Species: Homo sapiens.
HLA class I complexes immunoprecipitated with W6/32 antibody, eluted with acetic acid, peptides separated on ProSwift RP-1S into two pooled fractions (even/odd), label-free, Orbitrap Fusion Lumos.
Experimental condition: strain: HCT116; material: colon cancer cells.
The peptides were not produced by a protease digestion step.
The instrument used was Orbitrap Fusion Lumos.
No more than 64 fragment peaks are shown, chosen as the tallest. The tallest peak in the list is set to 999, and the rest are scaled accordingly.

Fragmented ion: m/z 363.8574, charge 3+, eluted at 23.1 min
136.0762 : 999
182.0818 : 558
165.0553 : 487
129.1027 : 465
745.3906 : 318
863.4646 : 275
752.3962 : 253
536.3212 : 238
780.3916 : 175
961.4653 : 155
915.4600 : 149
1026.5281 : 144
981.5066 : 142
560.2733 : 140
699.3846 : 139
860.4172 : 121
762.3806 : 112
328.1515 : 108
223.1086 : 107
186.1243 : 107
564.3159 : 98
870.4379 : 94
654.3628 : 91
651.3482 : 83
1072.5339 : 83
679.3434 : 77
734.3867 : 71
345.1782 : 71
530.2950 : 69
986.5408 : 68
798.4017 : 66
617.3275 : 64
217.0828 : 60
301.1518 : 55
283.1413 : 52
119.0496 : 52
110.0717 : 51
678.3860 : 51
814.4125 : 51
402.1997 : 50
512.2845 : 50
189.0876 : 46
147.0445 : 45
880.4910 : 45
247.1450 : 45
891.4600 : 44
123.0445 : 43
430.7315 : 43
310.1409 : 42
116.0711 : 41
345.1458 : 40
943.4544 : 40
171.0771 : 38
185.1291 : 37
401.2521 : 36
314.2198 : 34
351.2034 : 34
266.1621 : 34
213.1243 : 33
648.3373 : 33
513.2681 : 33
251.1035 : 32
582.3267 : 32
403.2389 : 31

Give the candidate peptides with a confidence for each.
* KTDGKKSYY (99%)

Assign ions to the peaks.
- 136.0762: imm. Y
- 182.0818: y1
- 213.1243: b2-NH3
- 301.1518: int. DGK
- 314.2198: int. GKK
- 328.1515: b3-NH3
- 345.1458: y2
- 345.1782: b3
- 401.2521: int. GKKS
- 402.1997: b4
- 512.2845: b5-H2O
- 513.2681: b5-NH3
- 530.2950: b5
- 560.2733: y4
- 745.3906: y6
- 860.4172: y7
- 891.4600: b8-NH3
- 943.4544: y8-H2O
- 961.4653: y8

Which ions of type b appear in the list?
b3, b4 and b5.

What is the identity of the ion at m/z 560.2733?
m/z 560.2733, ion y4, the last 4 residues (KSYY), charge 1+.